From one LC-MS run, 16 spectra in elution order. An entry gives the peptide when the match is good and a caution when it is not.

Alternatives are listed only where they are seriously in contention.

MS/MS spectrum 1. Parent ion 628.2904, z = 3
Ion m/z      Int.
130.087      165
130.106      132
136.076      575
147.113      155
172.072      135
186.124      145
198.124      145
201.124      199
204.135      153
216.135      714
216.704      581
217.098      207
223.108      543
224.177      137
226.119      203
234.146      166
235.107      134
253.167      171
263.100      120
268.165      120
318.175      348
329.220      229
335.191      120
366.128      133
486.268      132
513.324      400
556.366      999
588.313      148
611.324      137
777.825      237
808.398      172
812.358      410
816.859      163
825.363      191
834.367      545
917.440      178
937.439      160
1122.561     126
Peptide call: SKLSADDVTSYETITSK and a calcium ion in place of two protons (+37.947 Da), position not fixed by the fragments
Confidence: possible
Labelled peaks:
147.113 → y1
234.146 → y2
335.191 → y3
777.825 → y14^2
834.367 → y15^2
216.135 → b2
329.220 → b3
825.363 → b15^2
130.087 → y1-NH3
198.124 → b2-H2O
816.859 → b15-NH3^2
136.076 → immonium Y

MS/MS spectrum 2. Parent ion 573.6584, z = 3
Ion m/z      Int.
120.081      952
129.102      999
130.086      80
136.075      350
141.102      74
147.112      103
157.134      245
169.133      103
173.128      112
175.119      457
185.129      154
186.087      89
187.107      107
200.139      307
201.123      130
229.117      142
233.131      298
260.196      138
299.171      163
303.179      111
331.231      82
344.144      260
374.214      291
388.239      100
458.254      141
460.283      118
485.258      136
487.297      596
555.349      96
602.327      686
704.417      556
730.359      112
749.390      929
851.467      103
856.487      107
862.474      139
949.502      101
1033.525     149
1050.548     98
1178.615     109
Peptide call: IANLKQTSIFDLAQR picked at isotope +1
Confidence: confident
Labelled peaks:
175.119 → y1
303.179 → y2
374.214 → y3
487.297 → y4
602.327 → y5
749.390 → y6
862.474 → y7
949.502 → y8
1050.548 → y9
1178.615 → y10
185.129 → b2
299.171 → b3
856.487 → b8
1033.525 → y9-NH3
157.134 → a2
173.128 → int SI-CO
186.087 → int AN
201.123 → int SI
229.117 → int DL
120.081 → immonium F

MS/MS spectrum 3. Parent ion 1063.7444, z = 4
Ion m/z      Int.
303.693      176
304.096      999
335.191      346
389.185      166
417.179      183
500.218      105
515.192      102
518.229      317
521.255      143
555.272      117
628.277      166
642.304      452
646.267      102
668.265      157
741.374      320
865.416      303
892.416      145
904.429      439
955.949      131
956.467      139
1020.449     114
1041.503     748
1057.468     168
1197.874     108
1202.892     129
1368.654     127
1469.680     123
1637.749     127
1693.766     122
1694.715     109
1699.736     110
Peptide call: DMGLTQPILGPDGFNDEKYVEGAGAANTNNVHYVSGYSTK and a sodium ion in place of a proton (+21.982 Da), position not fixed by the fragments
Confidence: possible
Labelled peaks:
335.191 → y3
555.272 → y5
642.304 → y6
741.374 → y7
904.429 → y8
1041.503 → y9
521.255 → y9^2
1368.654 → y12
1469.680 → y13
955.949 → y19^2
1202.892 → y34^3
304.096 → b3
417.179 → b4
518.229 → b5
1693.766 → b16
1057.468 → b19^2
1637.749 → y15-NH3
500.218 → b5-H2O
628.277 → b6-H2O
389.185 → a4

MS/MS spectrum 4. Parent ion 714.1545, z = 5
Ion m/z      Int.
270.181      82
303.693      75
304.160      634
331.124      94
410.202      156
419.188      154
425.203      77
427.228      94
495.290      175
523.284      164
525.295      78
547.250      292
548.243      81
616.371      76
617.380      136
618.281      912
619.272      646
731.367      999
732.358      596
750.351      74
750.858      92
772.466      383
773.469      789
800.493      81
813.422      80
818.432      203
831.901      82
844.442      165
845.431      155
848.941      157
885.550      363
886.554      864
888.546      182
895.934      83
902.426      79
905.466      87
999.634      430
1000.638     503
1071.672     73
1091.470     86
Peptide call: VKLTSDAQTGHQ[Deamidated]MTYQEFDKIAQTLIAQDER
Confidence: unlikely
Alternatives: VKLTSDAQ[Deamidated]TGHQMTYQEFDKIAQTLIAQDER - unlikely; VKLTSDAQTGHQMTYQEFDKIAQTLIAQDER picked at isotope +1 - unlikely; VKLTSDAQTGHQMTYQ[Deamidated]EFDKIAQTLIAQDER - unlikely
Labelled peaks for the first candidate:
304.160 → y2
419.188 → y3
547.250 → y4
618.281 → y5
731.367 → y6
844.442 → y7
750.351 → b14^2
831.901 → b15^2
895.934 → b16^2
750.858 → b14^2 isotope

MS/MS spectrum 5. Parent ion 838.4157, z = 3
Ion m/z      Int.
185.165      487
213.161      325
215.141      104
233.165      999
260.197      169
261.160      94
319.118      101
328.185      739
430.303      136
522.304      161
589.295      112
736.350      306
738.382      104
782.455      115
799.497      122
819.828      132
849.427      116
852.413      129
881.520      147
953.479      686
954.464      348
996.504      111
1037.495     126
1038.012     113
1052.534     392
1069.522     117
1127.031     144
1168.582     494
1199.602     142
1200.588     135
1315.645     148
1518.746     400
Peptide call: FLDDQDMYN[Deamidated]RASWANAAIGILK
Confidence: unlikely
Alternatives: FLDDQDMYNRASWANAAIGILK picked at isotope +1 - unlikely; FLDDQ[Deamidated]DMYNRASWANAAIGILK - unlikely
The 1 Da shift has two readings: isotope or deamidation.
Labelled peaks for the first candidate:
260.197 → y2
430.303 → y4
799.497 → y8
1069.522 → y19^2
1127.031 → y20^2
261.160 → b2
233.165 → a2

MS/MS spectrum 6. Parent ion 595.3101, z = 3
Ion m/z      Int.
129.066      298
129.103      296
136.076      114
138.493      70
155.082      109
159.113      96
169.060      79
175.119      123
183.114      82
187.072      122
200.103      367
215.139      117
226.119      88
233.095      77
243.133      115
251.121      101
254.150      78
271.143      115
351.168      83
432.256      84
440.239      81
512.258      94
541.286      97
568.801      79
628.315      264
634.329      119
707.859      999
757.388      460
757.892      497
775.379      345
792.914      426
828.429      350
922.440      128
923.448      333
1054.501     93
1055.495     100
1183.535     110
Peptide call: GAAAVFMLGAEAIQVGTR plus a sodium ion in place of a proton (+21.982 Da), site not determined
Confidence: probable
Labelled peaks:
175.119 → y1
432.256 → y4
512.258 → y10^2
568.801 → y11^2
634.329 → y12^2
707.859 → y13^2
757.388 → y14^2
792.914 → y15^2
828.429 → y16^2
129.066 → b2
200.103 → b3
271.143 → b4
757.892 → y14^2 isotope

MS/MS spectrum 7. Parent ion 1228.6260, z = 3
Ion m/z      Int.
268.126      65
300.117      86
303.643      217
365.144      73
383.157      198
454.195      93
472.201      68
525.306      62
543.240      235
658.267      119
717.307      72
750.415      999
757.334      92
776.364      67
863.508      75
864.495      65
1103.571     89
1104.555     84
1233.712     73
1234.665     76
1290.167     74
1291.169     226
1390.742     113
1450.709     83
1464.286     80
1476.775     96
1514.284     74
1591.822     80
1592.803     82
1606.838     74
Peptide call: DPSTAADVFSLPHDQLGQLVDSGVIQEIPQKYSK picked at isotope +1
Confidence: probable
Labelled peaks:
525.306 → y4
750.415 → y6
863.508 → y7
1591.822 → y14
1290.167 → y23^2
300.117 → b3
472.201 → b5
543.240 → b6
658.267 → b7
757.334 → b8
1103.571 → y9-NH3
383.157 → b4-H2O
454.195 → b5-H2O

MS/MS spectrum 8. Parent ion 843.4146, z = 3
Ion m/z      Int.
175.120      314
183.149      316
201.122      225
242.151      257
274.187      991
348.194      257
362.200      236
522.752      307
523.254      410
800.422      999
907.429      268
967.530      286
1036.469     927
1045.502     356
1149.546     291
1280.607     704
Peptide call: M[Oxidation]DIKQVTETIAMIEEQNFDVR picked at isotope +2
Confidence: likely
Alternatives: MDIKQVTETIAM[Oxidation]IEEQNFDVR picked at isotope +2 - unlikely
The peaks do not settle the modification site.
Labelled peaks for the first candidate:
175.120 → y1
274.187 → y2
907.429 → y7
1036.469 → y8
1149.546 → y9
1280.607 → y10
1045.502 → b9-NH3
522.752 → b9-H2O^2
523.254 → b9-NH3^2
201.122 → int VT

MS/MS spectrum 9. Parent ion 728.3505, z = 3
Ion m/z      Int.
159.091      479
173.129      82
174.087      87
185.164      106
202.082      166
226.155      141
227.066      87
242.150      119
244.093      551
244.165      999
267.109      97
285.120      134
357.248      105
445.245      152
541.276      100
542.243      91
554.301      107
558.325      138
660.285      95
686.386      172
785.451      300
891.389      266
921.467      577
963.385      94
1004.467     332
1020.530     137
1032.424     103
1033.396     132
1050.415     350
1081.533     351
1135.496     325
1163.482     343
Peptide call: DQATNTYFSLVSDNTFLPK, carrying a sodium ion in place of a proton (+21.982 Da) at an undetermined site
Confidence: possible
Labelled peaks:
244.165 → y2
357.248 → y3
921.467 → y8
1020.530 → y9
963.385 → b8
1050.415 → b9
1163.482 → b10
226.155 → y2-H2O
1033.396 → b9-NH3
1135.496 → a10

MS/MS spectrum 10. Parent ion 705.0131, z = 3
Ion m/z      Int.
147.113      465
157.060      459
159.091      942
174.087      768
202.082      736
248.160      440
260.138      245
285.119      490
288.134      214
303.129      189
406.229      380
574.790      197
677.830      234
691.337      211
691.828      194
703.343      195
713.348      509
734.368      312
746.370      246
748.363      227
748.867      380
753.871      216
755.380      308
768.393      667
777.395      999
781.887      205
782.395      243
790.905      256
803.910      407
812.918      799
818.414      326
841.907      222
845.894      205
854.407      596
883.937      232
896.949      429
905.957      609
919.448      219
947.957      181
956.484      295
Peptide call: NSTWAPSFLIQVLPDGTTK + a calcium ion in place of two protons (+37.947 Da) (site open)
Confidence: possible
Labelled peaks:
147.113 → y1
248.160 → y2
406.229 → y4
777.395 → y14^2
812.918 → y15^2
905.957 → y16^2
956.484 → y17^2
202.082 → b2
303.129 → b3
768.393 → y14-H2O^2
803.910 → y15-H2O^2
896.949 → y16-H2O^2
947.957 → y17-NH3^2
285.119 → b3-H2O
174.087 → a2
260.138 → int TW-CO
288.134 → int TW
159.091 → immonium W

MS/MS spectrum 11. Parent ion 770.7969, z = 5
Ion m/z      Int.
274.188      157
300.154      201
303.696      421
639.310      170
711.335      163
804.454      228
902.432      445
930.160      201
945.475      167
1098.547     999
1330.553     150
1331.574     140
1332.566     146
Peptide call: GELIFTAADIKGYAN[Deamidated]PQVSGYLGVWVPVGAAADQDVR picked at isotope +1
Confidence: unlikely
Alternatives: GELIFTAADIKGYANPQVSGYLGVWVPVGAAADQDVR picked at isotope +2 - unlikely; GELIFTAADIKGYANPQ[Deamidated]VSGYLGVWVPVGAAADQDVR picked at isotope +1 - unlikely
The 1 Da shift has two readings: isotope or deamidation.
Labelled peaks for the first candidate:
274.188 → y2
902.432 → y9
1098.547 → y11
300.154 → b3
945.475 → b18^2

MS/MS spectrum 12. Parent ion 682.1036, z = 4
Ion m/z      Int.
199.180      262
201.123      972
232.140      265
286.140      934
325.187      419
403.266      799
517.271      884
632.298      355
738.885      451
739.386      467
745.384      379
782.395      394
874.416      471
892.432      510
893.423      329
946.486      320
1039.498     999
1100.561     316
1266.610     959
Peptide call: GDLVTVAETYISPINLFSGTEN[Deamidated]GKAK
Confidence: probable
Labelled peaks:
403.266 → y4
892.432 → y9
1039.498 → y10
1266.610 → y12
738.885 → y14^2
782.395 → y15^2
286.140 → b3
201.123 → y2-NH3
874.416 → y9-H2O
325.187 → int PIN
739.386 → y14^2 isotope

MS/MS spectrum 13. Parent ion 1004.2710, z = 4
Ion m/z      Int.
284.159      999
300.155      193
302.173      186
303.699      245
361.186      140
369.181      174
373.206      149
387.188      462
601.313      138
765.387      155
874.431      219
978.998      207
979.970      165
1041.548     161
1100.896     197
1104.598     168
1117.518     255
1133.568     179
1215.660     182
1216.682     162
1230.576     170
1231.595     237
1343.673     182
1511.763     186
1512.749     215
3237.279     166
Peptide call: ITSIADIPAGYIDKENELIFGIQNDELFKLNFM[Oxidation]PK picked at isotope +1
Confidence: possible
Alternatives: ITSIADIPAGYIDKEN[Deamidated]ELIFGIQNDELFKLNFM[Oxidation]PK - unlikely
The 1 Da shift has two readings: isotope or deamidation.
Labelled peaks for the first candidate:
765.387 → y6
1511.763 → y12
978.998 → y16^2
302.173 → b3
601.313 → b6
1215.660 → b12
284.159 → b3-H2O
300.155 → int IAD
373.206 → int TSIA
387.188 → int SIAD

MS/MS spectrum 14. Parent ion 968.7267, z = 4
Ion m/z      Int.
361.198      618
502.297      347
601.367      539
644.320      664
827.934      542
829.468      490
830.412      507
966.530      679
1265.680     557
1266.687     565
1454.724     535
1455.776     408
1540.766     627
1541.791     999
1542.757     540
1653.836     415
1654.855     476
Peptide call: none found

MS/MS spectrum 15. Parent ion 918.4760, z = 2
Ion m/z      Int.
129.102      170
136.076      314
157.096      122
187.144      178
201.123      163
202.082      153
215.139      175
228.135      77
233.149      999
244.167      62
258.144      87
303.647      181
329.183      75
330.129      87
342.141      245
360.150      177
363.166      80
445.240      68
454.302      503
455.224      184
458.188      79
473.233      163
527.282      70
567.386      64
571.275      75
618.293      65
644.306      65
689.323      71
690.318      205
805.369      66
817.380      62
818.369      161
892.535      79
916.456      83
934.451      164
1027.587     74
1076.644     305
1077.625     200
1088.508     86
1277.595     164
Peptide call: SNTGIYAQVIDDVAGVTL
Confidence: probable
Labelled peaks:
233.149 → y2
202.082 → b2
360.150 → b4
473.233 → b5
934.451 → b9
1277.595 → b12
215.139 → y2-H2O
342.141 → b4-H2O
455.224 → b5-H2O
689.323 → b7-H2O
817.380 → b8-H2O
818.369 → b8-NH3
916.456 → b9-H2O
445.240 → a5
129.102 → int GV-CO
157.096 → int GV
201.123 → int VT
228.135 → int QV
258.144 → int GVT
329.183 → int AGVT
330.129 → int DDV
363.166 → int YAQ
136.076 → immonium Y

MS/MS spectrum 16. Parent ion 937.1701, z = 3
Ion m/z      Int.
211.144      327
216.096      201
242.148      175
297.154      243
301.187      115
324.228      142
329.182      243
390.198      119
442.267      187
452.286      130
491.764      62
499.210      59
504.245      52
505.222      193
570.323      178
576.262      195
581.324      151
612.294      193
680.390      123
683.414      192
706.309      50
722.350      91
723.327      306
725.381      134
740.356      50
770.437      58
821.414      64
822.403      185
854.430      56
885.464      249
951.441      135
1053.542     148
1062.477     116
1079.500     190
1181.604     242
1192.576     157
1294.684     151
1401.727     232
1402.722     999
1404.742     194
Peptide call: SAGLIQISDPAQLLPIIQEVFAN[Deamidated]NEK
Confidence: probable
Labelled peaks:
390.198 → y3
505.222 → y4
576.262 → y5
723.327 → y6
822.403 → y7
951.441 → y8
1079.500 → y9
1192.576 → y10
1402.722 → y12
216.096 → b3
329.182 → b4
442.267 → b5
570.323 → b6
683.414 → b7
770.437 → b8
885.464 → b9
1053.542 → b11
1181.604 → b12
1294.684 → b13
706.309 → y6-NH3
1062.477 → y9-NH3
301.187 → a4
211.144 → int LP
242.148 → int IQ
297.154 → int PAQ
324.228 → int LLP
452.286 → int QLLP
504.245 → int QEVF
581.324 → int PIIQE

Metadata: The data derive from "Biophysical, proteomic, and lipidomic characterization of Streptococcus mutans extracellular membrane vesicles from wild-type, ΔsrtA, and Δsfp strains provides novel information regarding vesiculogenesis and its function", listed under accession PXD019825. Taxon: Streptococcus mutans serotype C. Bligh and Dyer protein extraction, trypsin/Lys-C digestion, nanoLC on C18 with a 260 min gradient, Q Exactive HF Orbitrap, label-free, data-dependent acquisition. Recorded for this sample: material: cytoplasmic membrane; medium: Terleckyj defined medium; genotype: sfp deletion. Proteolysis was carried out with trypsin. Run on Q Exactive HF.